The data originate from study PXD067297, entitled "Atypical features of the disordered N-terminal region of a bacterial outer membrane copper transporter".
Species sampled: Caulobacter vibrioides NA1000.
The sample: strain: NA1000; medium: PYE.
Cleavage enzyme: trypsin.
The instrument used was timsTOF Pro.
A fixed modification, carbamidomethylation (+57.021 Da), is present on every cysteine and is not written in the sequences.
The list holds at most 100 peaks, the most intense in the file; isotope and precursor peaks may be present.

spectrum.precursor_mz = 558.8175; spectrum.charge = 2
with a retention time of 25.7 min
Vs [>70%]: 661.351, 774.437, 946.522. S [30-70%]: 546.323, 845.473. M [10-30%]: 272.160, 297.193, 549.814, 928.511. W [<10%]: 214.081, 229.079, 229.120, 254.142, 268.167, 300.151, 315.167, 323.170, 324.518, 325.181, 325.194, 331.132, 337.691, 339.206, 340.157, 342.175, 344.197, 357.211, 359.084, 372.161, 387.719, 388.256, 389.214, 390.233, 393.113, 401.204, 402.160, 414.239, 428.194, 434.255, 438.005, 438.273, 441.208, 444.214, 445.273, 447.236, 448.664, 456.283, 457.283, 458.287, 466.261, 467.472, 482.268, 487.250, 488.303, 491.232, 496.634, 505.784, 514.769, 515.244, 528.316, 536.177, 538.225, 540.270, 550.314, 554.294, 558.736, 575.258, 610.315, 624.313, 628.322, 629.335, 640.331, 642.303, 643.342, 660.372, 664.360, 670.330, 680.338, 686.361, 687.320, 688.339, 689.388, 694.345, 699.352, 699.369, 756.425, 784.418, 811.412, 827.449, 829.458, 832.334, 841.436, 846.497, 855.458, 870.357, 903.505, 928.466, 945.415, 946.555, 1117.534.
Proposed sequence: AVTALDTGGAIK, 0.99
Mass error: +1.6 ppm; Intensity explained: 71%; Cleavages seen: 7 of 11; From protein: peptidoglycan lytic exotransglycosylase (CCNA_03856, A0A0H3CDC9); Observed mass: 1115.620 Da
Interpreted peaks: y10 = 946.522, y8 = 774.437, y7 = 661.351, y9 = 845.473, y6 = 546.323, b3 = 272.160, precursor-H2O++ = 549.814, y10-H2O = 928.511, precursor-H2O++ isotope = 550.314, y5 = 445.273, y8++ = 387.719, b5 = 456.283, y9-H2O++ = 414.239, y8-H2O = 756.425, b5 isotope = 457.283, b5-H2O = 438.273, y4 = 388.256, internal TALD = 401.204, y7-H2O = 643.342, b5 2nd isotope = 458.287, y6-H2O = 528.316, internal LD = 229.120